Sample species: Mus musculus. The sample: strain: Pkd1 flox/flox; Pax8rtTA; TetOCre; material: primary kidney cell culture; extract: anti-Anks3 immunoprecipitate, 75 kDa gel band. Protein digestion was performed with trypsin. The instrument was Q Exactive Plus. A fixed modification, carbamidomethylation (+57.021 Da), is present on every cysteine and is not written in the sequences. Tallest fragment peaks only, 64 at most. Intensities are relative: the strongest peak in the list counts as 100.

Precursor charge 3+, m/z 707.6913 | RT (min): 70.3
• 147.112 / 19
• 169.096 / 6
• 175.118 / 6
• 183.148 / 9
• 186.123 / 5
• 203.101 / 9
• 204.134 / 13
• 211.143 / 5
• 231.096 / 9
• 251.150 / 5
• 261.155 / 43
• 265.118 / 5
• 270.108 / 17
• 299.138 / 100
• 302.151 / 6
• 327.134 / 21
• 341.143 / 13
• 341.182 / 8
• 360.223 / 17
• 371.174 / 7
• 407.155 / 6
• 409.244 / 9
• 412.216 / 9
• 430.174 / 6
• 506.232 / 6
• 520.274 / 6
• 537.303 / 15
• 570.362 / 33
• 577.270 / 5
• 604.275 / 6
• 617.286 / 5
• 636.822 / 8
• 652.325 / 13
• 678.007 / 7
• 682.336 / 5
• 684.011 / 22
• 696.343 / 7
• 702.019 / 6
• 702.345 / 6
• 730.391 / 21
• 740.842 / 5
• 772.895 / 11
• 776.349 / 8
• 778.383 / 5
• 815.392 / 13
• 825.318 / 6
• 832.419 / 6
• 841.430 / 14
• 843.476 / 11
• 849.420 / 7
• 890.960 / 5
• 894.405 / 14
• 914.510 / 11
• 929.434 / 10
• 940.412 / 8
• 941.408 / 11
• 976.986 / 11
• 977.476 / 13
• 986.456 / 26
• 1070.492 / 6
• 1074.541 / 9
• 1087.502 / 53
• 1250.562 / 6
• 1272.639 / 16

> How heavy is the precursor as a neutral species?
2120.052 Da [(m/z − 1.00728) × 3].

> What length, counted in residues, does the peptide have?
Number of residues: 21.

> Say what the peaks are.
147.112 [y1], 204.134 [y2], 261.155 [y3], 360.223 [y4], 570.362 [y6], 730.391 [y7], 843.476 [y8], 914.510 [y9], 1074.541 [y10], 1272.639 [y12], 636.822 [y12^2], 772.895 [y15^2], 841.430 [y16^2], 890.960 [y17^2], 976.986 [y19^2], 684.011 [y20^3], 169.096 [b2], 341.143 [b4], 577.270 [b6], 849.420 [b9], 604.275 [b12^2], 696.343 [b14^2], 776.349 [b15^2], 186.123 [y2-H2O], 832.419 [y16-H2O^2], 702.019 [precursor-NH3^3], 270.108 [int PGD], 371.174 [int LCP], 430.174 [int PTCA], 506.232 [int PGDVH]

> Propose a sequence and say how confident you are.
APGDVHSGKPTCALCPLVGGK
Conf.: 0.99
Likely also present: YYTGNYDQYVK [z=2] - 327.134 [b2], 409.244 [y3], 537.303 [y4], 652.325 [y5], 815.392 [y6], 929.434 [y7], 986.456 [y8], 1087.502 [y9], 1250.562 [y10]